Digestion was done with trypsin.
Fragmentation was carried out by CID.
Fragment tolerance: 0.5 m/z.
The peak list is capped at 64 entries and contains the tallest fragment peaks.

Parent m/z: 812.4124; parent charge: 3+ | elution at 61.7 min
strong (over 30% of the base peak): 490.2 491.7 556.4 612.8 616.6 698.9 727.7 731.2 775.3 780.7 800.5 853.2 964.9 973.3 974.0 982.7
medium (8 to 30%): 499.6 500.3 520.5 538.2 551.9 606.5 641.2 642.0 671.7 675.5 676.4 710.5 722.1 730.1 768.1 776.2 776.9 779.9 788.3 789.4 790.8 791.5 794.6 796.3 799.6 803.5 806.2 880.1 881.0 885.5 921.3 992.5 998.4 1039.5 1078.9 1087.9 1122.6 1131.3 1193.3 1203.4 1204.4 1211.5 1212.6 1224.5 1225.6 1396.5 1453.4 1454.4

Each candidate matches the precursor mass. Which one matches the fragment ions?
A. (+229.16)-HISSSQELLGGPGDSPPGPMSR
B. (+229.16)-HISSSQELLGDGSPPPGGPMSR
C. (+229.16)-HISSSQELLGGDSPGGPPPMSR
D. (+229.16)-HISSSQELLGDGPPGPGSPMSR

Which one? D, (+229.16)-HISSSQELLGDGPPGPGSPMSR. Ion matches (b and y): 13 for A, 20 for B, 16 for C and 25 for D.

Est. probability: 99%
Matched peaks: 491.7 y10 2+, 727.7 b12 2+, 612.8 b9 2+, 853.2 b15 2+, 982.7 y10, 490.2 y4, 973.3 b18 2+, 556.4 b8 2+, 698.9 b11 2+, 731.2 y7, 1211.5 y13, 1087.9 b20 2+, 520.5 y11 2+, 606.5 y13 2+, 885.5 y9, 641.2 b10 2+, 1039.5 y11, 1396.5 b11, 499.6 b7 2+, 788.3 y8, 998.4 b7, 1131.3 b21 2+, 1212.6 y13 iso1, 1224.5 b9, 1225.6 b9 iso1